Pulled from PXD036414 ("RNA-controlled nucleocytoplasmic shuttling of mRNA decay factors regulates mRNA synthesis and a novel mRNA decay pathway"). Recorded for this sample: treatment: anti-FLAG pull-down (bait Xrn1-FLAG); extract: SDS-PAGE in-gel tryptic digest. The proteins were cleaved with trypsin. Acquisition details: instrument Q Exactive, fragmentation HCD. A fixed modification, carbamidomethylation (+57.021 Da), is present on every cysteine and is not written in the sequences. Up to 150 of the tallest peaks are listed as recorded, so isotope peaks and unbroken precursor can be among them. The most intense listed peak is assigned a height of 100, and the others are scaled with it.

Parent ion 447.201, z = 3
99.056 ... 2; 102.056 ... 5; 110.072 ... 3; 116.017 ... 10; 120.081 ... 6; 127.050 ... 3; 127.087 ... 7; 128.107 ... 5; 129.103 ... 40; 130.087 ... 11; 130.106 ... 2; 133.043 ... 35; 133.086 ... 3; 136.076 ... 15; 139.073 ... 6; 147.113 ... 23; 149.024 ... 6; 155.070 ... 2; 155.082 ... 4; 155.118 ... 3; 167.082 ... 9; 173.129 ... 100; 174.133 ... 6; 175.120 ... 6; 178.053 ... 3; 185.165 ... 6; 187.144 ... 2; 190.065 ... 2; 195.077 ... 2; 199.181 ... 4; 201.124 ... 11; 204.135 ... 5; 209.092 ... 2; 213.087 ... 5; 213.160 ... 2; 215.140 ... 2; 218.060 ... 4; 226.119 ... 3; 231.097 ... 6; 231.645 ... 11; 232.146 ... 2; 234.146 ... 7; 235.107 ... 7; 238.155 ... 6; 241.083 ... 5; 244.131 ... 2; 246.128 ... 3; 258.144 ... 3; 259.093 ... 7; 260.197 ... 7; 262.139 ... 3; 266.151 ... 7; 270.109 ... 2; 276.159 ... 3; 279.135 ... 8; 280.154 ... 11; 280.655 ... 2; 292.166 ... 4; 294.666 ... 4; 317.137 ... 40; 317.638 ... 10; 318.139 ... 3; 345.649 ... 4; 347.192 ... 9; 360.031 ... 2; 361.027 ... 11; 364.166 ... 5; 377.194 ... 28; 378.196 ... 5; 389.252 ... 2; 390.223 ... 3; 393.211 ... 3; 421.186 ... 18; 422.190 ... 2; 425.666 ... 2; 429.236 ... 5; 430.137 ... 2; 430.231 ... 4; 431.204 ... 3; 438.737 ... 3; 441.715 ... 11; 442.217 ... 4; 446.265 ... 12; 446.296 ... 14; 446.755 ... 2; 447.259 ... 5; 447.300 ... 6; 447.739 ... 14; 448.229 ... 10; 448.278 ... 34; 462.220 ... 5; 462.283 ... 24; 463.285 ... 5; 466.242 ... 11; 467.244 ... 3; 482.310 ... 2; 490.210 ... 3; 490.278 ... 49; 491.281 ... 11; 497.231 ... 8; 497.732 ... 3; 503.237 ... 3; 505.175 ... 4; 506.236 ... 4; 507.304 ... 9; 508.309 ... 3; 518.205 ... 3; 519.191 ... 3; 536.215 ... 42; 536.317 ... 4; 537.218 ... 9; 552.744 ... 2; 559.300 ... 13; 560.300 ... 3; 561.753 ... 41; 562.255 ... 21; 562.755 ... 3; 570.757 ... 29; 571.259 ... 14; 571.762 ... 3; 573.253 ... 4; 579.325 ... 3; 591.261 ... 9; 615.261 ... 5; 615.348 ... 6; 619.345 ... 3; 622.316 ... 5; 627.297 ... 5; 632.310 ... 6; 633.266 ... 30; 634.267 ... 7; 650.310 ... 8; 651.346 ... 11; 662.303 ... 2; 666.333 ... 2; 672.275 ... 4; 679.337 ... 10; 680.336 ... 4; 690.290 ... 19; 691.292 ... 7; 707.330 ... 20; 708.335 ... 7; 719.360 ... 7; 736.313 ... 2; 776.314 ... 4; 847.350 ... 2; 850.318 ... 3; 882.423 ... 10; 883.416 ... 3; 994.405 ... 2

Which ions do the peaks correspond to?
mz,ion
147.11,y1
204.14,y2
364.17,y3
421.19,y4
536.22,y5
633.27,y6
317.14,y6^2+
690.29,y7
345.65,y7^2+
850.32,y8
425.67,y8^2+
377.19,b3
490.28,b4
650.31,b5
707.33,b6
129.10,y1-H2O
130.09,y1-NH3
519.19,y5-NH3
462.28,a4
622.32,a5
679.34,a6
270.11,int GPN[Deamidated]
430.14,int CGPN[Deamidated]
133.04,immonium C(cam)
136.08,immonium Y
130.11,y1-H2O iso1
317.64,y6^2+ iso1
318.14,y6^2+ iso2
378.20,b3 iso1
422.19,y4 iso1
463.29,a4 iso1
491.28,b4 iso1
537.22,y5 iso1
634.27,y6 iso1
680.34,a6 iso1
691.29,y7 iso1
708.34,b6 iso1

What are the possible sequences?
RYGICGPN[Deamidated]GCGK 0.99

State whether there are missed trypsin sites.
The sequence shows 1: after R1.

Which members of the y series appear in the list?
y1, y2, y3, y4, y5, y6, y7 and y8.

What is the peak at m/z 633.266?
The ion y6 gives the peak at m/z 633.266; it corresponds to the last 6 residues (PNGCGK), charge 1+.

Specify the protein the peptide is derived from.
Elongation factor 3A (YEF3, P16521), residues 458 to 469.